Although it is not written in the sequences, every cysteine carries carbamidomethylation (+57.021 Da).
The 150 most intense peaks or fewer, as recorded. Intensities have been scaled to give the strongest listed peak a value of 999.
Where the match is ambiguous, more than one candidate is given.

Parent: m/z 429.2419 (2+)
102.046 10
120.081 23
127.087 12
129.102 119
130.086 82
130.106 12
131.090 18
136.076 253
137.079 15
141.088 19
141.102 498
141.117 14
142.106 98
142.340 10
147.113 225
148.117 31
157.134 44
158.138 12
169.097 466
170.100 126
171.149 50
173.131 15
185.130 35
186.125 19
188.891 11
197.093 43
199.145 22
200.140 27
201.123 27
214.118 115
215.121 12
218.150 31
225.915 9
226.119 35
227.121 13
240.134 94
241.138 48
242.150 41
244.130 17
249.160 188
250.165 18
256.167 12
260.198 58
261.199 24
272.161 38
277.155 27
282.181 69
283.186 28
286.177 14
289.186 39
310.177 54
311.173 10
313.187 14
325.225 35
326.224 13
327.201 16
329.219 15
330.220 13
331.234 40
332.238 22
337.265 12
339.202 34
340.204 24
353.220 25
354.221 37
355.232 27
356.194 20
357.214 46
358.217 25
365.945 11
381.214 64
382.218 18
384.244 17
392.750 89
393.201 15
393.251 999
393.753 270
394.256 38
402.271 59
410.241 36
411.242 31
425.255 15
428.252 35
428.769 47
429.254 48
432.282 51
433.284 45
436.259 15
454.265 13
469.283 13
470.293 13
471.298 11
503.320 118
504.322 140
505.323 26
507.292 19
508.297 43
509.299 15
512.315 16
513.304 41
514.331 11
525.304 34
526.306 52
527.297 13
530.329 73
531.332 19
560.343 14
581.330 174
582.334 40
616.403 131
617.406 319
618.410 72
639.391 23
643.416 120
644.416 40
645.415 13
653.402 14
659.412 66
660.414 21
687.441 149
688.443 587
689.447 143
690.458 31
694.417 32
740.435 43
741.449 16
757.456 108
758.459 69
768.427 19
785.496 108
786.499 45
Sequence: YITVAYK [90%]
Calculated mass: 856.4695 Da
Intensity explained: 16%
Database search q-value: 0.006
Precursor neutral mass: 856.469 Da
Peaks accounted for: 129.102 = y1-18 | 130.086 = y1-17 | 130.106 = y1-18 iso1 | 131.090 = y1-17 iso1 | 136.076 = Y immonium | 137.079 = Y immonium iso1 | 147.113 = y1 | 148.117 = y1 iso1 | 249.160 = a2 | 250.165 = a2 iso1 | 277.155 = b2 | 310.177 = y2 | 381.214 = y3 | 382.218 = y3 iso1 | 581.330 = y5 | 582.334 = y5 iso1 | 694.417 = y6
Probably co-isolated: APALATAIK (2+), giving 169.097 = b2 | 240.134 = b3 | 260.198 = y2 | 331.234 = y3 | 353.220 = b4 | 432.282 = y4 | 503.320 = y5 | 525.304 = b6 | 616.403 = y6 | 687.441 = y7

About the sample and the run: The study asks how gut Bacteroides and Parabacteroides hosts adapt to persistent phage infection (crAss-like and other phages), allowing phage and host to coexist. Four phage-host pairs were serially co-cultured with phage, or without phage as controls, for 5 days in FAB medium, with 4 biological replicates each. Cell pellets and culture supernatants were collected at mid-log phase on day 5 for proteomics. Digestion of the proteins employed trypsin. Note that the data were acquired on Orbitrap Exploris 480 with HCD fragmentation.